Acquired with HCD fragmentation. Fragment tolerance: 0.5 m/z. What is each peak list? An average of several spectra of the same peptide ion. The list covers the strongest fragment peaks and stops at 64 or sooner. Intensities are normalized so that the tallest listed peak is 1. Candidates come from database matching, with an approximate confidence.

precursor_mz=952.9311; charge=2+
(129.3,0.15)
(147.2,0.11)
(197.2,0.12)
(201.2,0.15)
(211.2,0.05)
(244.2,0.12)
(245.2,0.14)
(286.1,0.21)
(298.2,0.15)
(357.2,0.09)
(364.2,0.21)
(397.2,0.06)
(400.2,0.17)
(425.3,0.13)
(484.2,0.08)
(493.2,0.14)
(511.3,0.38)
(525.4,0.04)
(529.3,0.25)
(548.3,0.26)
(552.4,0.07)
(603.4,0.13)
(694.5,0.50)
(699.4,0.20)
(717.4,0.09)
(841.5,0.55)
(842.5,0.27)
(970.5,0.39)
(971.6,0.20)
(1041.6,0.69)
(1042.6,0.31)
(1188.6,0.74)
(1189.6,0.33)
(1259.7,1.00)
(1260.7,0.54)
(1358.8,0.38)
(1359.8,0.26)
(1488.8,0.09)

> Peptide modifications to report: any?
None.

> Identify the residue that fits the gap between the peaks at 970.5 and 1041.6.
The observed gap, 71.1, agrees with the residue mass of alanine (A), 71.0.

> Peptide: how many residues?
The peptide has 18 residues.

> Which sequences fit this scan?
- EGGSSEVAFAEFFGDLDK, probability 0.99

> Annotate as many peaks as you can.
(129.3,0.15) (y1-H2O)
(147.2,0.11) (y1)
(197.2,0.12) (unassigned)
(201.2,0.15) (unassigned)
(211.2,0.05) (unassigned)
(244.2,0.12) (b3)
(245.2,0.14) (y2-NH3)
(286.1,0.21) (unassigned)
(298.2,0.15) (unassigned)
(357.2,0.09) (y3-H2O)
(364.2,0.21) (unassigned)
(397.2,0.06) (unassigned)
(400.2,0.17) (b5-H2O)
(425.3,0.13) (unassigned)
(484.2,0.08) (unassigned)
(493.2,0.14) (unassigned)
(511.3,0.38) (unassigned)
(525.4,0.04) (unassigned)
(529.3,0.25) (b6-H2O)
(548.3,0.26) (unassigned)
(552.4,0.07) (unassigned)
(603.4,0.13) (unassigned)
(694.5,0.50) (y6)
(699.4,0.20) (b8-H2O)
(717.4,0.09) (b8)
(841.5,0.55) (y7)
(842.5,0.27) (y7 13C)
(970.5,0.39) (y8)
(971.6,0.20) (y8 13C)
(1041.6,0.69) (y9)
(1042.6,0.31) (y9 13C)
(1188.6,0.74) (y10)
(1189.6,0.33) (y10 13C)
(1259.7,1.00) (y11)
(1260.7,0.54) (y11 13C)
(1358.8,0.38) (y12)
(1359.8,0.26) (y12 13C)
(1488.8,0.09) (unassigned)